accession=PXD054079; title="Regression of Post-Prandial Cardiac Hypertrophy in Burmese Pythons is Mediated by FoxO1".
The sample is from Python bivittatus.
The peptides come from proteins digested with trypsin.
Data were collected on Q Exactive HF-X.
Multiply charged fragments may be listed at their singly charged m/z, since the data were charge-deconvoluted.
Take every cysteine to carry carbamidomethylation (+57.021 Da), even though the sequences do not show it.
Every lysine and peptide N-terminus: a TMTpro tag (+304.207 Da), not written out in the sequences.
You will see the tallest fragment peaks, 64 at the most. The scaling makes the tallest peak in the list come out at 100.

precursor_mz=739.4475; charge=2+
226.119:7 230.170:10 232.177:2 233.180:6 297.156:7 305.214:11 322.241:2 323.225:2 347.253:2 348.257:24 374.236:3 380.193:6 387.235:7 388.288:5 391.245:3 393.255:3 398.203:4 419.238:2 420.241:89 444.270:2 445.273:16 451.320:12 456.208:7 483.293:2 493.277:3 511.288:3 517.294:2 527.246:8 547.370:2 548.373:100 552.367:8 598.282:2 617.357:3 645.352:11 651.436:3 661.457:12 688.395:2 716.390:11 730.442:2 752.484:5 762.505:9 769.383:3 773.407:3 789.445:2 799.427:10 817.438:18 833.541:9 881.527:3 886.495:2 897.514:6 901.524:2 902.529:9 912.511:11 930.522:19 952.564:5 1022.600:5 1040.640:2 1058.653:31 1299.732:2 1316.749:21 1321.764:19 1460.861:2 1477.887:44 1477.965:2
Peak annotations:
| m/z | ion |
|---|---|
| 451.32 | y1 +K |
| 548.37 | y2 +P |
| 661.46 | y3 +L |
| 762.51 | y4 +T |
| 833.54 | y5 +A |
| 1058.65 | y7 +PQ |
| 420.24 | b1 +D |
| 517.29 | b2 +P |
| 645.35 | b3 +Q |
| 716.39 | b4 +A |
| 817.44 | b5 +T |
| 930.52 | b6 +L |
| 1040.64 | y7-H2O |
| 799.43 | b5-H2O |
| 912.51 | b6-H2O |
| 617.36 | a3 |
| 688.40 | a4 |
| 789.45 | a5 |
| 902.53 | a6 |
| 730.44 | precursor-H2O++ |
| 1477.89 | precursor |
| 226.12 | internal PQ |
| 297.16 | internal PQA |
| 398.20 | internal PQAT |
| 511.29 | internal PQATL |
| 305.21 | cleaved tag |
Interpretation: DPQATLPK - 0.99
Calculated mass: 1476.8797 Da | Precursor error: +0.5 ppm | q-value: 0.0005 | Taxon: Python bivittatus | Measured neutral mass: 1476.880 Da